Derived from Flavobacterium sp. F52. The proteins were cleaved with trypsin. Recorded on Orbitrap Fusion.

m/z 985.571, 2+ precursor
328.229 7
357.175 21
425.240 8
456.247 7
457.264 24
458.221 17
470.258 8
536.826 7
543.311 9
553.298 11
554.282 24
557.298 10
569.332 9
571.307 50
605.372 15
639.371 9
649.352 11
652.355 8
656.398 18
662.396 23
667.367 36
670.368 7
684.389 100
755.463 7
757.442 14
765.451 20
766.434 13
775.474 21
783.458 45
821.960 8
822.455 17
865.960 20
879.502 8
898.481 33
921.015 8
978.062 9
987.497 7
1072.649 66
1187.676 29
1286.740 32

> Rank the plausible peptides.
ITIENIVDPSIIGGFILR (99%)

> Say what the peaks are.
m/z 684.389: b6
m/z 1072.649: y10
m/z 571.307: b5
m/z 783.458: b7
m/z 667.367: b6-NH3
m/z 898.481: b8
m/z 1286.740: y12
m/z 1187.676: y11
m/z 554.282: b5-NH3
m/z 457.264: b4
m/z 662.396: y6
m/z 357.175: internal IEN
m/z 775.474: y7
m/z 765.451: b7-H2O
m/z 656.398: a6
m/z 458.221: internal TIEN
m/z 605.372: y5
m/z 757.442: y14^2
m/z 766.434: b7-NH3
m/z 553.298: b5-H2O
m/z 543.311: a5
m/z 425.240: internal IVDP
m/z 821.960: y15^2
m/z 470.258: internal IENI
m/z 755.463: a7
m/z 456.247: internal ENIV
m/z 536.826: y10^2

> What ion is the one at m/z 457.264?
What appears at m/z 457.264 is b4, namely the first 4 residues (ITIE), charge 1+.

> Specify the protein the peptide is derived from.
ATP synthase subunit delta (atpH, A0A444W2L8, Flavobacterium anhuiense), residues 137 to 154 (shared; other genes: 1).